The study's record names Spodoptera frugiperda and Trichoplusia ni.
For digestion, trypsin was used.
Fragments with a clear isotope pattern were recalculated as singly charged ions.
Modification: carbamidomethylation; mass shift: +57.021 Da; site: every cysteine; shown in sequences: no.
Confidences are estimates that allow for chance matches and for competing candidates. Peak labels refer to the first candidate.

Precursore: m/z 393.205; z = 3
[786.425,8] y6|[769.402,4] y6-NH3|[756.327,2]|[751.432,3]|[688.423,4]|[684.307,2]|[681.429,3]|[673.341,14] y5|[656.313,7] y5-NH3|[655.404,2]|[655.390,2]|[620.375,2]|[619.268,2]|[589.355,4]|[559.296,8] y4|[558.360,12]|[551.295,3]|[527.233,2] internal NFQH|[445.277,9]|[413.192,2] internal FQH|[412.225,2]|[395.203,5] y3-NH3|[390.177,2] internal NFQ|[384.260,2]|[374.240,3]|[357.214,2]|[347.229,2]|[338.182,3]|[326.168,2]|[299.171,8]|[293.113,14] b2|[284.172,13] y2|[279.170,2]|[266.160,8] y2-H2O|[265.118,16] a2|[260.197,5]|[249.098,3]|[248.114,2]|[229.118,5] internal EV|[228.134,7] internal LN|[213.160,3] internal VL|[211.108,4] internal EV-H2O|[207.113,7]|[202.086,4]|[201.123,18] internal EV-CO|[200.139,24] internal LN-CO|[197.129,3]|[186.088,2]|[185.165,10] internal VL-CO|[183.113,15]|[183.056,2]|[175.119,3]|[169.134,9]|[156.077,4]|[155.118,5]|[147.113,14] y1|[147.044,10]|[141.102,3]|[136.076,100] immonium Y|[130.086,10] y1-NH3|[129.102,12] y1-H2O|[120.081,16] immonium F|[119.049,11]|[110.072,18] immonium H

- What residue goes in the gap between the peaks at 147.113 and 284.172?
  The gap comes to 137.059. The residue that fits is histidine (H), residue mass 137.059.

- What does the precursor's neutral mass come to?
  The neutral mass is 1176.593 Da, from (m/z − 1.00728) × 3.

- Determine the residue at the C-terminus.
  It is lysine (K).

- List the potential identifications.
  YEVLNFQHK
Match probability: 0.99

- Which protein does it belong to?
  Thymidylate kinase (LOC118281775, A0A9R0F413, Spodoptera frugiperda), residues 148 to 156 (other genes whose proteins hold it: 1).

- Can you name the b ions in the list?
  b2.

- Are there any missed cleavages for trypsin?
  Missed sites: 0.